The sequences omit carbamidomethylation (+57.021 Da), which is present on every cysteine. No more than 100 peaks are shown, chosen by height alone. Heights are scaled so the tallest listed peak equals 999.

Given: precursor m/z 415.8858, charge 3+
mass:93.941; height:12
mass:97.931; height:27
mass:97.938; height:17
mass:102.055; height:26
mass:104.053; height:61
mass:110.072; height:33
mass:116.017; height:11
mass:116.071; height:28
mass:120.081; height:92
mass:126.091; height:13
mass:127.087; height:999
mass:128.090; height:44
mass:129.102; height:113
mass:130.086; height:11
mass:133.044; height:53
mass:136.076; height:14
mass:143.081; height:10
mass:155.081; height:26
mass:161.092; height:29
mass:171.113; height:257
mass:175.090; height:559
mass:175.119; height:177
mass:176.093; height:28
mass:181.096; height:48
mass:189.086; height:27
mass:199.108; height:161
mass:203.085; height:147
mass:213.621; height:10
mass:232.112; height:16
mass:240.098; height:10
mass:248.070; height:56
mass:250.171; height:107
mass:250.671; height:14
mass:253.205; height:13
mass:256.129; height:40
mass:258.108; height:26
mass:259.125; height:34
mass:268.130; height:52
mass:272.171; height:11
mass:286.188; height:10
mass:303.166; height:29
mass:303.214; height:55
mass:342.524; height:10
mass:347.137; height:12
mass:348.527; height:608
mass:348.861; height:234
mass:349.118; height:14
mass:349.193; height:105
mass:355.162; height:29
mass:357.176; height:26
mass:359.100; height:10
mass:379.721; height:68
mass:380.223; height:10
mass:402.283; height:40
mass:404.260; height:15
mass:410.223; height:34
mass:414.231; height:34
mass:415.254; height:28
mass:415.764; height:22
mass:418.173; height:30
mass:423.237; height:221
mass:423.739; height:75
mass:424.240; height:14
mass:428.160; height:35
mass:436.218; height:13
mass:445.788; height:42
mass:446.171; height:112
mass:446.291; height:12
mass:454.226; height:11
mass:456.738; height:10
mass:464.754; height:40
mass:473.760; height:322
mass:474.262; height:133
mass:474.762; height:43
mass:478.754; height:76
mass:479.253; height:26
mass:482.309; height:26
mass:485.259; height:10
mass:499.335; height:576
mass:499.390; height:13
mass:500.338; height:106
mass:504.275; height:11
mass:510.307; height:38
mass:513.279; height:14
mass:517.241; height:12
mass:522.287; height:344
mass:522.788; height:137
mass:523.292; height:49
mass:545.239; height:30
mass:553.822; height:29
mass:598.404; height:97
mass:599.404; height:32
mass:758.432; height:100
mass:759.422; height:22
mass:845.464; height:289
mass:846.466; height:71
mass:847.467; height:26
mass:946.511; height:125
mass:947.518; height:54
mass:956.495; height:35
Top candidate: AMPTSCVPVKR
How sure: 99%
Mass error: -1.1 ppm
Measured neutral mass: 1244.636 Da
Specificity: one end was not made by the enzyme
Residues whose order the peaks leave open: A1-M2
Fragment matches:
imm(M)	104.05
imm(C(cam))	133.04
int. TS-CO	161.09
int. PT-CO	171.11
a2	175.09
y1	175.12
a2 isotope	176.09
int. PT-H2O	181.10
int. TS	189.09
int. PT	199.11
b2	203.09
int. SC	248.07
y4++	250.17
y4++ isotope	250.67
y2-NH3	286.19
y2	303.21
int. SCV	347.14
y9+++	348.53
y9+++ isotope	348.86
int. TSC	349.12
y9+++ 2nd isotope	349.19
y6++	379.72
y6++ isotope	380.22
y3	402.28
y7-H2O++	414.23
y7++	423.24
y7++ isotope	423.74
y7++ 2nd isotope	424.24
int. PTSC	446.17
y8-H2O++	464.75
y8++	473.76
y8++ isotope	474.26
y8++ 2nd isotope	474.76
y4-NH3	482.31
y4	499.34
y4 isotope	500.34
y9-H2O++	513.28
y9++	522.29
y9++ isotope	522.79
y9++ 2nd isotope	523.29
int. PTSCV	545.24
y5	598.40
y5 isotope	599.40
y6	758.43
y7	845.46
y7 isotope	846.47
y7 2nd isotope	847.47
y8	946.51
y8 isotope	947.52

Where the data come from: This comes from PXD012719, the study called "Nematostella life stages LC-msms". The sample was obtained from Nematostella vectensis. Protein cleavage by trypsin. Which instrument and fragmentation? Q Exactive and HCD.